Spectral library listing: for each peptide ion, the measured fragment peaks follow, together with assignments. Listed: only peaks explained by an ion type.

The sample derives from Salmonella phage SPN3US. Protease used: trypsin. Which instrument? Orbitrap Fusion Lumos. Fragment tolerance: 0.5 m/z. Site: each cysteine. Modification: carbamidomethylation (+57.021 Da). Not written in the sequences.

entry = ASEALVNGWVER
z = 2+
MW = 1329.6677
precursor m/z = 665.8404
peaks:
157.11 / 85 (y1-H2O)
175.12 / 343 (y1)
270.06 / 365 (b3-H2O)
288.12 / 410 (b3)
304.16 / 111 (y2)
341.19 / 186 (b4-H2O)
359.13 / 352 (b4)
403.23 / 108 (y3)
444.16 / 132 (a5)
454.23 / 121 (b5-H2O)
472.23 / 122 (b5)
589.22 / 103 (y4)
646.23 / 341 (y5)
657.03 / 124 (p-H2O++)
743.32 / 75 (y6-NH3)
760.26 / 899 (y6)
761.35 / 81 (y6 isotope)
859.34 / 1000 (y7)
860.34 / 103 (y7 isotope)
972.40 / 490 (y8)
1043.40 / 303 (y9)
Certainty: 99%

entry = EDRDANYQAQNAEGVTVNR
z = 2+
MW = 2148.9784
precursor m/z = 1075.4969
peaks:
175.16 / 1000 (y1)
272.19 / 182 (y2-NH3)
383.15 / 108 (b3-H2O)
388.26 / 204 (y3)
488.23 / 165 (a4)
489.30 / 290 (y4)
516.25 / 511 (b4)
517.22 / 217 (b4 isotope)
645.38 / 789 (y6)
646.24 / 232 (y6 isotope)
836.40 / 167 (a7)
944.68 / 186 (y17-H2O++)
953.76 / 778 (y17++)
1010.88 / 319 (y18++)
1066.73 / 554 (p-H2O++)
1067.40 / 988 (p-NH3++)
1287.59 / 107 (b11-H2O)
Certainty: 99%

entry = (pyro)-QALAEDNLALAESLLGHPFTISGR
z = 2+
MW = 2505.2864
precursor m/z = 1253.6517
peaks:
175.06 / 63 (y1)
232.23 / 91 (y2)
296.08 / 190 (b3)
319.10 / 288 (y3)
339.17 / 69 (a4)
367.14 / 302 (b4)
368.19 / 67 (b4 isotope)
414.22 / 45 (y4-H2O)
432.19 / 106 (y4)
468.14 / 32 (a5)
496.18 / 288 (b5)
497.12 / 93 (b5 isotope)
515.17 / 32 (y5-H2O)
533.28 / 128 (y5)
593.19 / 40 (b6-H2O)
611.20 / 116 (b6)
612.20 / 42 (b6 isotope)
680.25 / 116 (y6)
681.26 / 50 (y6 isotope)
697.21 / 47 (a7)
708.18 / 82 (b7-NH3)
709.26 / 36 (b7-NH3 isotope)
725.24 / 219 (b7)
726.24 / 104 (b7 isotope)
760.36 / 54 (y7-NH3)
777.33 / 1000 (y7)
778.32 / 606 (y7 isotope)
799.64 / 83 (y15++)
810.37 / 37 (a8)
820.32 / 91 (b8-H2O)
835.14 / 101 (y16++)
838.29 / 908 (b8)
839.28 / 449 (b8 isotope)
891.53 / 134 (y17++)
892.33 / 166 (b9-NH3)
893.37 / 106 (b9-NH3 isotope)
909.35 / 314 (b9)
910.29 / 217 (b9 isotope)
914.35 / 166 (y8)
948.72 / 131 (y18++)
971.37 / 374 (y9)
972.39 / 260 (y9 isotope)
1022.35 / 87 (b10)
1084.42 / 223 (y10)
1085.44 / 132 (y10 isotope)
1093.44 / 40 (b11)
1197.55 / 66 (y11)
1198.48 / 54 (y11 isotope)
1284.61 / 98 (y12)
1285.55 / 77 (y12 isotope)
1484.64 / 64 (y14)
Certainty: 99%

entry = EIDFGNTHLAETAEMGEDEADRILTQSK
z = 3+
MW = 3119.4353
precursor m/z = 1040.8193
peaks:
110.05 / 218 (H immonium)
120.14 / 633 (F immonium)
129.11 / 508 (y1-H2O)
147.15 / 542 (y1)
215.09 / 1000 (a2)
225.11 / 278 (b2-H2O)
234.09 / 631 (y2)
243.18 / 339 (b2)
358.22 / 375 (b3)
362.21 / 237 (y3)
423.31 / 417 (y7++)
463.20 / 526 (y4)
487.17 / 287 (b4-H2O)
576.32 / 309 (y5)
598.28 / 374 (y16+++)
632.13 / 338 (y17+++)
638.35 / 248 (y11++)
796.80 / 311 (y14++)
914.32 / 290 (b8)
960.52 / 526 (y8)
1098.43 / 237 (b10)
Certainty: 99%

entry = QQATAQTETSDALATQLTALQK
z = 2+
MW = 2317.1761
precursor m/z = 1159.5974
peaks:
101.13 / 151 (a1)
129.15 / 301 (y1-H2O)
147.14 / 276 (y1)
229.14 / 145 (a2)
239.14 / 401 (b2-H2O)
240.12 / 1000 (b2-NH3)
257.12 / 961 (b2)
275.23 / 454 (y2)
310.17 / 330 (b3-H2O)
311.19 / 655 (b3-NH3)
328.17 / 539 (b3)
388.18 / 536 (y3)
411.11 / 338 (b4-H2O)
412.19 / 728 (b4-NH3)
413.22 / 191 (b4-NH3 isotope)
429.18 / 199 (b4)
459.31 / 648 (y4)
460.23 / 258 (y4 isotope)
482.20 / 349 (b5-H2O)
483.28 / 476 (b5-NH3)
484.21 / 147 (b5-NH3 isotope)
500.21 / 257 (b5)
560.32 / 675 (y5)
561.29 / 266 (y5 isotope)
610.31 / 301 (b6-H2O)
673.39 / 436 (y6)
674.43 / 225 (y6 isotope)
712.29 / 337 (b7-NH3)
784.41 / 163 (y7-NH3)
801.45 / 311 (y7)
840.29 / 226 (b8-H2O)
902.53 / 352 (y8)
973.53 / 491 (y9)
Certainty: 99%